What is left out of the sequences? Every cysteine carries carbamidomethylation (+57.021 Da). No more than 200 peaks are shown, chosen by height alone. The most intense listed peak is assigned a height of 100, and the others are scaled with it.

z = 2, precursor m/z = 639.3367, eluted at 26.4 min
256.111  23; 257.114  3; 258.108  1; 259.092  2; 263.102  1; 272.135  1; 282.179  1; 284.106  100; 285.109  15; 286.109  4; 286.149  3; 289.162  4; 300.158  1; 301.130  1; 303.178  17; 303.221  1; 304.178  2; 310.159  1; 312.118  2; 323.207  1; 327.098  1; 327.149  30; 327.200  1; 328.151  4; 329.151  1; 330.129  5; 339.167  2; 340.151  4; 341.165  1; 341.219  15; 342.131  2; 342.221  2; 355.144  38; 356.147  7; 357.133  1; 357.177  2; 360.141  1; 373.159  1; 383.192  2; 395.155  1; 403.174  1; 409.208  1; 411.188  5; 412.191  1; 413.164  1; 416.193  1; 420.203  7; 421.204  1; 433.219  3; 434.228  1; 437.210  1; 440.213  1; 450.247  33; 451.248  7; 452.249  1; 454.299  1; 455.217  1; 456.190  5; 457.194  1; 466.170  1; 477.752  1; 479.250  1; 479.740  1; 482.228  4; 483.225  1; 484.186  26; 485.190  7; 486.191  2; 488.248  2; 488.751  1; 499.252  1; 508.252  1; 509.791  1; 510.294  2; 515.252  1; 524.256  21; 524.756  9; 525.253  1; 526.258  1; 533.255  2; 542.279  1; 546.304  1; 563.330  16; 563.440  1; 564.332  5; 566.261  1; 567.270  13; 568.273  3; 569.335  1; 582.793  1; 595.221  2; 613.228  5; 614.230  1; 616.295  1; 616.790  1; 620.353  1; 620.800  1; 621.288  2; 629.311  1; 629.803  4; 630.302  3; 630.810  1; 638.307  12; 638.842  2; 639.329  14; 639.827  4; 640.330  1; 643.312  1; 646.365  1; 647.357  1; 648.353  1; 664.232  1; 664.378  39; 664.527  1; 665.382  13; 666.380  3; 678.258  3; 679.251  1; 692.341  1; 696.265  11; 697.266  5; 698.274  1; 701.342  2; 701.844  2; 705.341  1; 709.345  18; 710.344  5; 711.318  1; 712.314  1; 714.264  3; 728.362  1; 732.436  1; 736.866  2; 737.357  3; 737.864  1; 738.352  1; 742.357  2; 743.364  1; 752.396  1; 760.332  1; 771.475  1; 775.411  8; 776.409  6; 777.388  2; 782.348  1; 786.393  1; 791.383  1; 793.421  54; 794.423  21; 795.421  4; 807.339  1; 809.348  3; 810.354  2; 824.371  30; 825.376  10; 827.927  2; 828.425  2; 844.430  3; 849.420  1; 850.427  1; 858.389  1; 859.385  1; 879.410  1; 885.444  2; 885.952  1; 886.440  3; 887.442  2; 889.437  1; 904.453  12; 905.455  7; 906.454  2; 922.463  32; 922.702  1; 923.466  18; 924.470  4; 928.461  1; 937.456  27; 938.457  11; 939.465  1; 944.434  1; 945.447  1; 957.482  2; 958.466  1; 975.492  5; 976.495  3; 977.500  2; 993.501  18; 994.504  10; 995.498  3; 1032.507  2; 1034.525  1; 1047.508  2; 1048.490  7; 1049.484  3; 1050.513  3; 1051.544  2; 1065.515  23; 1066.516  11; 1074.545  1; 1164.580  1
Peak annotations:
mz,ion
824.371,y7
937.456,y8
1065.515,y9
524.256,y9-H2O 2+
709.345,y6
341.219,b3
567.270,y4
1066.516,y9 iso1
938.457,y8 iso1
825.376,y7 iso1
524.756,y9-H2O 2+ iso1
1048.490,y9-NH3
420.203,y3
710.344,y6 iso1
289.162,y2
568.273,y4 iso1
357.177,int. QLD
342.221,b3 iso1
1047.508,y9-H2O
258.108,int. DAA
939.465,y8 iso2
1164.580,y10
403.174,y3-NH3
421.204,y3 iso1
272.135,y2-NH3
525.253,y9-H2O 2+ iso2
323.207,b3-H2O
807.339,y7-NH3
569.335,b5
582.793,y10 2+
454.299,b4
Leading candidate: LVQLDAAFMNR
Conf.: 99%
Not ruled out: n/a
PTMs: none; Molecular formula: C56H92N16O16S; Monoisotopic mass: 1276.6598 Da; Precursor mass error: -0.7 ppm; Matched intensity: 22%; Bonds covered: 8 of 10; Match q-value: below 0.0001

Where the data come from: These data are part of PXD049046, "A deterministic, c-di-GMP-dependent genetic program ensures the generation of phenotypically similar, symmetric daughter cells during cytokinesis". organism=Myxococcus xanthus. Sample details: material: cells; treatment: biotin 100 µM and cephalexin 35 µg/ml; time: 4 h; medium: 1% CTT liquid medium; extract: streptavidin enrichment of biotinylated proteins, on-bead tryptic digest. Digestion protease: trypsin. Instrument: Orbitrap Exploris 480 (fragmentation by HCD).